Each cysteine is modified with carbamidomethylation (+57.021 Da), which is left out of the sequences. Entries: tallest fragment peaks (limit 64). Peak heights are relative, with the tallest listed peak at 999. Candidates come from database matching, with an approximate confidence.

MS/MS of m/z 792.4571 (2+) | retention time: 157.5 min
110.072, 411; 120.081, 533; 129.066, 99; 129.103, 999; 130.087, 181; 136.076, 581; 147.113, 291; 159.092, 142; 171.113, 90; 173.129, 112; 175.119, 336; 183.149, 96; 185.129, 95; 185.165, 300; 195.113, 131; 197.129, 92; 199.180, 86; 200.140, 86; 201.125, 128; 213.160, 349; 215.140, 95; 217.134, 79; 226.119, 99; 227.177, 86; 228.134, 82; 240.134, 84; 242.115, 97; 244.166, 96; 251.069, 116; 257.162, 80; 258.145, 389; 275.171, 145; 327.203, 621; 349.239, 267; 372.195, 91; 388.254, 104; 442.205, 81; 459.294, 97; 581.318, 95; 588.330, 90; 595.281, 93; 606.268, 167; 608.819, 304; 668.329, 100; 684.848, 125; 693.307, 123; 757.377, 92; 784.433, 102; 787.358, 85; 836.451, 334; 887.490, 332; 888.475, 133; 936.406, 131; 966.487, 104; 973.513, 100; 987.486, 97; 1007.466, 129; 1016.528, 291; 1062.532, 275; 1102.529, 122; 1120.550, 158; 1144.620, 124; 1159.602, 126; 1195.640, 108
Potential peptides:
* LVNLKELADEALQK	high, 99%
Modifications: none
Monoisotopic mass: 1582.8930 Da
Error: +4.2 ppm
Bond coverage: 10 of 13
Neutral mass: 1582.900 Da
Residues the ladder does not order: L1-V2, L7-D9
Assigned peaks:
mz,ion
147.113,y1
275.171,y2
388.254,y3
459.294,y4
588.330,y5
887.490,y8
1016.528,y9
1144.620,y10
213.160,b2
327.203,b3
129.103,y1-H2O
130.087,y1-NH3
257.162,y2-H2O
258.145,y2-NH3
757.377,y7-NH3
185.165,a2

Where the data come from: Sample source (organism): Homo sapiens. The sample: material: colon mucosa biopsy; clinical group: rheumatoid arthritis, gastrointestinal healthy; method: label-free LC-MS/MS, Q Exactive Plus, positive DDA. Proteolysis was carried out with trypsin. Fragmentation method: HCD.